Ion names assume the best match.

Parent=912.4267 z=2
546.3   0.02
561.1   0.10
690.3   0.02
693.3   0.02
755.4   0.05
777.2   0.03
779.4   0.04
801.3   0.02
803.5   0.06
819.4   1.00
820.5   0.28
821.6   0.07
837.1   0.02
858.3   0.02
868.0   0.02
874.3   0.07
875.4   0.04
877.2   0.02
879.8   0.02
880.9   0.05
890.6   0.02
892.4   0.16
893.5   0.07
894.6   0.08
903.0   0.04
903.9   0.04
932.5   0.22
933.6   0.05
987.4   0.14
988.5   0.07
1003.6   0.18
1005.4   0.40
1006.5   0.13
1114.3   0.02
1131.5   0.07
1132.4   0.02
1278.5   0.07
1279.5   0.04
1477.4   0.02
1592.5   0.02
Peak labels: 546.3 b5, 693.3 b6, 801.3 y7-H2O, 819.4 y7, 820.5 y7 M+1, 874.3 b8-H2O, 892.4 b8, 893.5 b8 M+1, 932.5 y8, 933.6 y8 M+1, 987.4 b9-H2O, 1003.6 y9, 1005.4 b9, 1006.5 b9 M+1, 1131.5 y10, 1132.4 y10 M+1, 1278.5 y11, 1279.5 y11 M+1
Hits:
* ISDTEFQALPM(ox)DLDGR [85%]
Modified residues: oxidation on M11
Precursor mass error: -1.0 ppm
Explained intensity: 77%
Bond coverage: 5 of 15
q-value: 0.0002
Source protein: Integrin alpha-7 (Itga7, Q61738)
Location: 702-717
Taxon: Mus musculus
Residues the ladder does not order: I1-E5, P10-R16

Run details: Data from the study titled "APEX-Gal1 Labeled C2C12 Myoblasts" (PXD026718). Sample from Mus musculus. Sample details: strain: C2C12; material: myoblast cells; treatment: APEX-galectin-1 proximity labeling; extract: streptavidin enrichment of biotinylated proteins. The peptides come from proteins digested with trypsin. The instrument in this experiment was Orbitrap Fusion; ions were fragmented by CID. Expect fragment mass errors of up to 0.5 m/z.